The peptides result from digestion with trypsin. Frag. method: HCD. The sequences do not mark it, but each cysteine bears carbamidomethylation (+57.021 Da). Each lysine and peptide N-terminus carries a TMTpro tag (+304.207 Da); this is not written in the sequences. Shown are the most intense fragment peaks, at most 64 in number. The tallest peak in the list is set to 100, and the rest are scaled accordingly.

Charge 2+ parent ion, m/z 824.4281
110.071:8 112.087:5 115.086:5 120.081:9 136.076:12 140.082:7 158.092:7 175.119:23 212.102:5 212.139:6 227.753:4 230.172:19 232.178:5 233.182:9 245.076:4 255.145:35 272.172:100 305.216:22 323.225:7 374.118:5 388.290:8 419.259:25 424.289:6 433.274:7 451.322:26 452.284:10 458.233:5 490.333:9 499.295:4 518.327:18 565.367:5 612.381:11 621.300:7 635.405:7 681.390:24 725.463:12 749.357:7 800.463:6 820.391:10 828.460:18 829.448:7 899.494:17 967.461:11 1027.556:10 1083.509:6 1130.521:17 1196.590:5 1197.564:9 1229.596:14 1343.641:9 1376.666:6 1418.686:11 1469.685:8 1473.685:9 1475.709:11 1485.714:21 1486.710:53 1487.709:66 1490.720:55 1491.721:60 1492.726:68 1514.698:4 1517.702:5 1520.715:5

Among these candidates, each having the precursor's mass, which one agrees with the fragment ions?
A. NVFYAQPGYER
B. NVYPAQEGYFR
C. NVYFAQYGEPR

Candidate C, NVYFAQYGEPR. Matched b and y ions per candidate: 11 for A, 7 for B and 16 for C.

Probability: 0.99
Assignments: 175.119 = y1+; 272.172 = y2+; 458.233 = y4+; 621.300 = y5+; 749.357 = y6+; 820.391 = y7+; 967.461 = y8+; 1130.521 = y9+; 1229.596 = y10+; 419.259 = b1+; 518.327 = b2+; 681.390 = b3+; 828.460 = b4+; 899.494 = b5+; 1027.556 = b6+; 1376.666 = b9+; 158.092 = y1-NH3+; 255.145 = y2-NH3+; 490.333 = a2+; 800.463 = a4+; 112.087 = immonium R-NH3; 120.081 = immonium F; 136.076 = immonium Y; 305.216 = tag ion